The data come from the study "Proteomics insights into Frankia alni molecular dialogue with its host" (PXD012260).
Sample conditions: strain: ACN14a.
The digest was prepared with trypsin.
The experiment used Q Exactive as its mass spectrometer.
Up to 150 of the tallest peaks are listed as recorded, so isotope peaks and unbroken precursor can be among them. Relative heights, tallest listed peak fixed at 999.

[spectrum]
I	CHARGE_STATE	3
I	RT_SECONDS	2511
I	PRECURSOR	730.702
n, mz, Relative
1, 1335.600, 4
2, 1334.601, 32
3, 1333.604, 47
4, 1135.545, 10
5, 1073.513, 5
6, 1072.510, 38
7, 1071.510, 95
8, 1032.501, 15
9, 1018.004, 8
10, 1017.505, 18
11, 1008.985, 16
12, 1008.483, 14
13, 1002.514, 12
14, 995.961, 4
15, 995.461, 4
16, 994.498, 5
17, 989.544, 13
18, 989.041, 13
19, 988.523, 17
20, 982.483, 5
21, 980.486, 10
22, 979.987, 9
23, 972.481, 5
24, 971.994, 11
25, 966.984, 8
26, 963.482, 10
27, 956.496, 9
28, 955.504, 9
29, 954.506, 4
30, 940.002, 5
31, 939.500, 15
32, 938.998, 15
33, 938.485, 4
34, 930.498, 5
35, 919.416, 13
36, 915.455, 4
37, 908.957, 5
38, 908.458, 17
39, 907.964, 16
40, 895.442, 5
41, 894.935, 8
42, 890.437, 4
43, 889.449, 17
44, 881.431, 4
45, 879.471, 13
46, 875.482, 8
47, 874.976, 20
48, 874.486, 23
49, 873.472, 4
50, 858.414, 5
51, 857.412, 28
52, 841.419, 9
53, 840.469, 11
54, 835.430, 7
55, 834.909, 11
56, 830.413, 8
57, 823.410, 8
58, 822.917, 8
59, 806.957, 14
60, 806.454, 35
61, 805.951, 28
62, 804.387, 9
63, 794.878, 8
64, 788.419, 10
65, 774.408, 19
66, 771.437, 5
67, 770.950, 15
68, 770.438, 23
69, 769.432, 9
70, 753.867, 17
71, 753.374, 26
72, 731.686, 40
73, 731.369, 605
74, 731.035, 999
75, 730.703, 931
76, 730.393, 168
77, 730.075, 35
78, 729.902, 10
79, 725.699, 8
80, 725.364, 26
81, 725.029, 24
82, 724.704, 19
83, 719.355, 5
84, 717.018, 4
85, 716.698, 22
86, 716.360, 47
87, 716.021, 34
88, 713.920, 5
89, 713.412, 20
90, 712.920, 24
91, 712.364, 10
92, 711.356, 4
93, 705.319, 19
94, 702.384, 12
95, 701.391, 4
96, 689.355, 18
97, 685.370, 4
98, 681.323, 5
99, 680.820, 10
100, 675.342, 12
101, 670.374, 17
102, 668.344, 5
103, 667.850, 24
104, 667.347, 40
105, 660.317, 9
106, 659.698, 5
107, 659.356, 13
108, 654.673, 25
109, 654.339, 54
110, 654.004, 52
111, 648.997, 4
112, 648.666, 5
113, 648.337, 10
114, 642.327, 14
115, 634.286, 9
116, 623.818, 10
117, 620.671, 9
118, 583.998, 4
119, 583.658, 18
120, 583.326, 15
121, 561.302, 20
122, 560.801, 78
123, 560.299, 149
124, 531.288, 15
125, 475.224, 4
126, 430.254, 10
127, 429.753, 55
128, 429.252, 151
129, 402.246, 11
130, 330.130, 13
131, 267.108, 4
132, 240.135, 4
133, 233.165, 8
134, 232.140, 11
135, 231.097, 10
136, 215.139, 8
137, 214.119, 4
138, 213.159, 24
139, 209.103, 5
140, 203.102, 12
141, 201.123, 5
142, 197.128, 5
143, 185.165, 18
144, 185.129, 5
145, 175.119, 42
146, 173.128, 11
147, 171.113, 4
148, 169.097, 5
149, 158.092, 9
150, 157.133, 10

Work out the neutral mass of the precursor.
Mass (neutral) 2189.084 Da, computed as (m/z − 1.00728) × 3.

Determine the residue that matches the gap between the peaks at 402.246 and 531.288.
Difference 129.042, in line with glutamate (E) (residue mass 129.043).

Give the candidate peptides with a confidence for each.
TEQGLRGDVDFDAVREVAGR
Confidence: very high, 99%

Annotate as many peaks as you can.
175.119 = y1 | 232.140 = y2 | 402.246 = y4 | 531.288 = y5 | 429.252 = y8++ | 560.299 = y10++ | 667.347 = y12++ | 753.374 = y14++ | 654.004 = y18+++ | 231.097 = b2 | 685.370 = b6 | 857.412 = b8 | 1071.510 = b10 | 1333.604 = b12 | 830.413 = b15++ | 894.935 = b16++ | 979.987 = b18++ | 1008.483 = b19++ | 158.092 = y1-NH3 | 769.432 = y7-NH3 | 840.469 = y8-NH3 | 954.506 = y9-H2O | 955.504 = y9-NH3 | 822.917 = y15-NH3++ | 907.964 = y17-NH3++ | 971.994 = y18-NH3++ | 203.102 = a2 | 724.704 = p-H2O+++ | 725.029 = p-NH3+++ | 730.703 = p+++ | 171.113 = internal GL | 429.753 = y8++ M+1 | 430.254 = y8++ M+2 | 560.801 = y10++ M+1 | 561.302 = y10++ M+2 | 654.339 = y18+++ M+1 | 654.673 = y18+++ M+2 | 667.850 = y12++ M+1 | 725.364 = p-NH3+++ M+1 | 725.699 = p-NH3+++ M+2 | 731.035 = p+++ M+1 | 731.369 = p+++ M+2 | 858.414 = b8 M+1 | 895.442 = b16++ M+1 | 908.458 = y17-NH3++ M+1 | 908.957 = y17-NH3++ M+2 | 980.486 = b18++ M+1 | 1008.985 = b19++ M+1 | 1072.510 = b10 M+1 | 1073.513 = b10 M+2 | 1334.601 = b12 M+1 | 1335.600 = b12 M+2
Probable second peptide in the scan: VDDVLDVAGSDERA [z=2] - 330.130 = b3 | 705.319 = y7 | 804.387 = y8 | 919.416 = y9 | 1032.501 = y10